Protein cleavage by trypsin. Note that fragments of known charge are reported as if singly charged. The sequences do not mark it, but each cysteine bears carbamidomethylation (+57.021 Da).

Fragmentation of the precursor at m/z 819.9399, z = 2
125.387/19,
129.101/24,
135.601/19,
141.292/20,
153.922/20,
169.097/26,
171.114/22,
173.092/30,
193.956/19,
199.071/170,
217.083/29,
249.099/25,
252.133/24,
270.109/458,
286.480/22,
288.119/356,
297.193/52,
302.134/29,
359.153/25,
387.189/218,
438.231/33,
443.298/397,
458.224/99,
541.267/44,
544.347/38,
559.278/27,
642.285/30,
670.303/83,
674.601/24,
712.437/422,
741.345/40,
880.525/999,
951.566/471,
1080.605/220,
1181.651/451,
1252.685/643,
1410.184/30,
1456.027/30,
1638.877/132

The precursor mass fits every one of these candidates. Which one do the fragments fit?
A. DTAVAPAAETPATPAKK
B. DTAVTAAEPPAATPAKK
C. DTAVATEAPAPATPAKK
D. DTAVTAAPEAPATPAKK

The answer is DTAVATEAPAPATPAKK, option C.

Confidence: 0.99
Explained peaks: 129.101 -> y(1)-H2O, 169.097 -> AP internal, 171.114 -> AV internal, 173.092 -> TA internal, 199.071 -> b(2)-H2O, 217.083 -> b(2), 270.109 -> b(3)-H2O, 288.119 -> b(3), 297.193 -> PAK internal, 302.134 -> ATE internal, 387.189 -> b(4), 443.298 -> y(4), 458.224 -> b(5), 541.267 -> b(6)-H2O, 544.347 -> y(5), 559.278 -> b(6), 670.303 -> b(7)-H2O, 712.437 -> y(7), 741.345 -> b(8)-H2O, 880.525 -> y(9), 951.566 -> y(10), 1080.605 -> y(11), 1181.651 -> y(12), 1252.685 -> y(13), 1638.877 -> p